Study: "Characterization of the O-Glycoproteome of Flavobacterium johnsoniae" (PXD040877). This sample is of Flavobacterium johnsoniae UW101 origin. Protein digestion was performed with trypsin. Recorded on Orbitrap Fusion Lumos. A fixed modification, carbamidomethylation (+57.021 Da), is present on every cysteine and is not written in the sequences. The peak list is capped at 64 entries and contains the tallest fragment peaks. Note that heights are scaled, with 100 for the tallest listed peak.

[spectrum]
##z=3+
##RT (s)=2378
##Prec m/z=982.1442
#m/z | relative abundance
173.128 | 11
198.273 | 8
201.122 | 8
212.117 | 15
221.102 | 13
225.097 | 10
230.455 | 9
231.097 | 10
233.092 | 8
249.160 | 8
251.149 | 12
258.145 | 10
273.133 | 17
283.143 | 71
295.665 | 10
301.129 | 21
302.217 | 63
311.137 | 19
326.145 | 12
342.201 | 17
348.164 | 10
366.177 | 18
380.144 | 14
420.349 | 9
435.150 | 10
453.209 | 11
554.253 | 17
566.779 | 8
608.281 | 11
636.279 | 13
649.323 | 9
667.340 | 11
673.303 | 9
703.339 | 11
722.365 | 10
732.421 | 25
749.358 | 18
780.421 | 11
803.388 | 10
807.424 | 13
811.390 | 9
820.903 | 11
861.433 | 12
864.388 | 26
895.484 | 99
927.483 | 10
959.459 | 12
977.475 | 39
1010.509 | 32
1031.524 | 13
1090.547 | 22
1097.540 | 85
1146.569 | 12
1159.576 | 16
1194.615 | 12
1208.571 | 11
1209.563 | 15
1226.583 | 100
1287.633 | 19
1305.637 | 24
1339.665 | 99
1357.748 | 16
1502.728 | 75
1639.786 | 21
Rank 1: FYTSHLDLLSQHYLESDYSITEVR(+28.03) (85%)
Monoisotopic mass: 2943.4291 Da | Precursor mass error: -6.2 ppm | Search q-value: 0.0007 | From protein: GCN5-related N-acetyltransferase (Fjoh_2015, A5FIB9) | Residues: 14-37 | Taxon: Flavobacterium johnsoniae | Stretches of unproven order: F1-Y2, T3-H5, S10-Q11, S19-E22, V23-R24
Labelled peaks:
| m/z | ion |
|---|---|
| 173.13 | internal LS-CO |
| 201.12 | internal LS |
| 225.10 | internal SH |
| 231.10 | internal TE |
| 251.15 | internal HL |
| 258.15 | y4-NH3++ |
| 273.13 | internal HY-CO |
| 283.14 | a2+ |
| 301.13 | internal HY |
| 302.22 | y2+ |
| 311.14 | b2+ |
| 326.15 | internal TSH |
| 342.20 | internal LDL |
| 366.18 | b6-H2O++ |
| 453.21 | internal SHLD |
| 608.28 | a5+ |
| 636.28 | b5+ |
| 732.42 | y6+ |
| 749.36 | b6+ |
| 803.39 | b13++ |
| 811.39 | y13-H2O++ |
| 864.39 | b7+ |
| 895.48 | y7+ |
| 959.46 | b8-H2O+ |
| 977.48 | b8+ |
| 1010.51 | y8+ |
| 1090.55 | b9+ |
| 1097.54 | y9+ |
| 1146.57 | y19-NH3++ |
| 1159.58 | b10-H2O+ |
| 1208.57 | y10-H2O+ |
| 1209.56 | y10-NH3+ |
| 1226.58 | y10+ |
| 1287.63 | b11-H2O+ |
| 1305.64 | b11+ |
| 1339.67 | y11+ |
| 1502.73 | y12+ |
| 1639.79 | y13+ |